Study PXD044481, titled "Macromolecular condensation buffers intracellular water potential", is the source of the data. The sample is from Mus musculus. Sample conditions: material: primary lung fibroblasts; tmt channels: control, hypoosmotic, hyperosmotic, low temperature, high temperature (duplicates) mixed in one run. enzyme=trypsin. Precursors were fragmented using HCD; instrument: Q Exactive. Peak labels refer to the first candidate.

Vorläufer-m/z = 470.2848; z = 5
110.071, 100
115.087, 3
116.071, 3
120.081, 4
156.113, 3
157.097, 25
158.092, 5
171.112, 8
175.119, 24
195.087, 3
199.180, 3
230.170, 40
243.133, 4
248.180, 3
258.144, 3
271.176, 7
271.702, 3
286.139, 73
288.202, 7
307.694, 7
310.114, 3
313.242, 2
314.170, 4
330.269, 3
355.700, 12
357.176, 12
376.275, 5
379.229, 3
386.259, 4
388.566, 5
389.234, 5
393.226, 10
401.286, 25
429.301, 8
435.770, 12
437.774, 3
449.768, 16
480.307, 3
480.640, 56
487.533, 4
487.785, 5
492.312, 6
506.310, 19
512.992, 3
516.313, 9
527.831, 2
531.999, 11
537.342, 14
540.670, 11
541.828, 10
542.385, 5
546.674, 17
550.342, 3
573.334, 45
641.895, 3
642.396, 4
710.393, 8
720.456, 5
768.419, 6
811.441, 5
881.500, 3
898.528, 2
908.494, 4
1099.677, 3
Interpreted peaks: imm. H at 110.071, y1-17 at 158.092, GL internal at 171.112, y1 at 175.119, HG internal at 195.087, cleaved tag at 230.170, y2-17 at 271.176, GDI internal at 286.139, y2 at 288.202, b3^2+ at 307.694, HGD internal at 310.114, y6^2+ at 355.700, b5^2+ at 393.226, y3 at 401.286, AK(+229.16) internal at 429.301, b6^2+ at 449.768, b9^3+ at 480.640, b7^2+ at 506.310, b10^3+ at 512.992, y4 at 516.313, b8^2+ at 541.828, LAK(+229.16) internal at 542.385, b11^3+ at 546.674, y5 at 573.334, y6 at 710.393, b9^2+ at 720.456, b5-17 at 768.419, y7 at 811.441, b6-17 at 881.500, b6 at 898.528, y8 at 908.494
Best candidate: (+229.16)-LRDNGLLAK(+229.16)PTHGDIIR (99%)
Modifications: a TMT 6/10/11-plex tag on the N-terminus and a TMT 6/10/11-plex tag on K9 | Formula: C98[13C]8H181N29[15N]2O28 | Matched intensity: 75% | Protein match: Ornithine aminotransferase, mitochondrial (Oat, P29758) | Precursor neutral mass: 2346.388 Da | Order taken from the database: L1-D3, N4-G5